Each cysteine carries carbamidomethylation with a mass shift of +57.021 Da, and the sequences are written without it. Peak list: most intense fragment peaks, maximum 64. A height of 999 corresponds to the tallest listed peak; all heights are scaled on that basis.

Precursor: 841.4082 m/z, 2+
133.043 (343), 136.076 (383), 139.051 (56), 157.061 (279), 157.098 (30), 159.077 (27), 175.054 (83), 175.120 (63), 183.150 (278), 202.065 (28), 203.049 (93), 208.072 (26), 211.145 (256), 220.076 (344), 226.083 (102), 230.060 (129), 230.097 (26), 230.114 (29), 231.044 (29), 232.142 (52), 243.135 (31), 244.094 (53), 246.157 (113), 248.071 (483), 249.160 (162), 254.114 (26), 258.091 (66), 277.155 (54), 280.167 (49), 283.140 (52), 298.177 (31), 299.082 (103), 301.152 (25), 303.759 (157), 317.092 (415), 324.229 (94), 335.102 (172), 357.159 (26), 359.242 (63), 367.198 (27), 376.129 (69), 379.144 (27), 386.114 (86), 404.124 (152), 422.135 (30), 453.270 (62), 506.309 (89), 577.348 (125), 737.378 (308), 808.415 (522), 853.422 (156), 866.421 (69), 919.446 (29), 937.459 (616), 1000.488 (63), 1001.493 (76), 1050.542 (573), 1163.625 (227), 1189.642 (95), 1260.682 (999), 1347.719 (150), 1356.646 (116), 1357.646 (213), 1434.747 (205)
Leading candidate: CSSSPLLEACAFLRA
Confidence in the match: 0.99
PTMs: only the fixed ones
Elemental formula: C71H116N20O23S2
Precursor mass error: +3.3 ppm
Intensity explained: 70%
Bond coverage: 12 of 14
Measured neutral mass: 1680.802 Da
Stretches of unproven order: C1-S2, R14-A15
Labelled peaks:
| m/z | ion |
|---|---|
| 246.16 | y2 |
| 359.24 | y3 |
| 506.31 | y4 |
| 577.35 | y5 |
| 737.38 | y6 |
| 808.42 | y7 |
| 937.46 | y8 |
| 1050.54 | y9 |
| 1163.63 | y10 |
| 1260.68 | y11 |
| 1347.72 | y12 |
| 1434.75 | y13 |
| 248.07 | b2 |
| 335.10 | b3 |
| 422.14 | b4 |
| 919.45 | y8-H2O |
| 230.06 | b2-H2O |
| 317.09 | b3-H2O |
| 404.12 | b4-H2O |
| 133.04 | a1 |
| 220.08 | a2 |
| 183.15 | internal PL-CO |
| 211.15 | internal PL |
| 243.14 | internal LE |
| 280.17 | internal SPL-H2O |
| 298.18 | internal SPL |
| 324.23 | internal PLL |
| 379.14 | internal CAF |
| 453.27 | internal PLLE |

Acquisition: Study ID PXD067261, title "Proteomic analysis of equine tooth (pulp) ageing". Sample: Equus caballus. Sample details: material: dental pulp of cheek tooth; extract: guanidine hydrochloride extract. For digestion, trypsin was used. Acquired on Q Exactive HF.